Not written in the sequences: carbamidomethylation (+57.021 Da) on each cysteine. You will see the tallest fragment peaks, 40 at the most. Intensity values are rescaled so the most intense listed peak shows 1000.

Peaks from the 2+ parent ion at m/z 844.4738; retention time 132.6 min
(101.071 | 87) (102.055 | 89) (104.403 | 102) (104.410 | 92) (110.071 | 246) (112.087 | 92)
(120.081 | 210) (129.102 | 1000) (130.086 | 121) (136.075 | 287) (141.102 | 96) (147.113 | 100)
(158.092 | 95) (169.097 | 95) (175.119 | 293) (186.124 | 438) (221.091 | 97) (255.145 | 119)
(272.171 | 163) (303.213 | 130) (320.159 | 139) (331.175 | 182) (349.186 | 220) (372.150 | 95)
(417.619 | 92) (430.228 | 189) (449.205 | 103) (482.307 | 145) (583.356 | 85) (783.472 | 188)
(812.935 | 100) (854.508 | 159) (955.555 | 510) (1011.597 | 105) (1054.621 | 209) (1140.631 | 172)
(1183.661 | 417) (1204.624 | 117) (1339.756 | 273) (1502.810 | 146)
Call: GKYGVEVTATVTPLPR
Certainty: firm
PTMs: none
Monoisotopic mass: 1686.9305 Da
Error: +1.5 ppm
Matched intensity: 60%
Bonds covered: 11 of 15
Protein: Outer membrane protein assembly factor BamA (bamA, A0ABR4RKG8)
Location: 150-165
Organism: Bordetella bronchiseptica
Neutral mass: 1686.933 Da
Identified fragments:
m/z 175.119: y1
m/z 272.171: y2
m/z 482.307: y4
m/z 583.356: y5
m/z 783.472: y7
m/z 854.508: y8
m/z 955.555: y9
m/z 1054.621: y10
m/z 1183.661: y11
m/z 1339.756: y13
m/z 1502.810: y14
m/z 186.124: b2
m/z 349.186: b3
m/z 158.092: y1-17
m/z 255.145: y2-17
m/z 169.097: b2-17
m/z 331.175: b3-18
m/z 221.091: internal YG
m/z 320.159: internal YGV
m/z 449.205: internal YGVE
m/z 102.055: immonium E
m/z 112.087: immonium R-17
m/z 136.075: immonium Y

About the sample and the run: Sample origin: Bordetella bronchiseptica. Sample conditions: material: cells; medium: Stainer-Scholte medium. The digesting enzyme was trypsin. Acquisition instrument: Q Exactive.